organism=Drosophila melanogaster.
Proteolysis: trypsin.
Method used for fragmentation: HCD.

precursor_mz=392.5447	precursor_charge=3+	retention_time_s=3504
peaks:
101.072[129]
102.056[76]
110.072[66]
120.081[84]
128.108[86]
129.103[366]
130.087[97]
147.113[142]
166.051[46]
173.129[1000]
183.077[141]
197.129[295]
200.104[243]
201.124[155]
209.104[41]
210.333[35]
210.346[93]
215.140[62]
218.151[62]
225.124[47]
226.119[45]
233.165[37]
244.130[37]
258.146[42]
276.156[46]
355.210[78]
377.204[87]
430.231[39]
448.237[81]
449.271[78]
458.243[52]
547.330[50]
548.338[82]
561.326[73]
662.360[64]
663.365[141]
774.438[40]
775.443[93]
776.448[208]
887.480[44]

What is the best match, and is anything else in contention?
  ELEDKLATEK (prob. 0.99)

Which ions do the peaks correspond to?
a1	102.056
y1-H2O	129.103
y1-NH3	130.087
y1	147.113
a2	215.140
b2-H2O	225.124
y2-H2O	258.146
y2	276.156
y3	377.204
y4-H2O	430.231
y4	448.237
y8-H2O 2+	458.243
y5	561.326

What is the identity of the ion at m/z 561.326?
Peak at m/z 561.326, assigned y5: the last 5 residues (LATEK), charge 1+.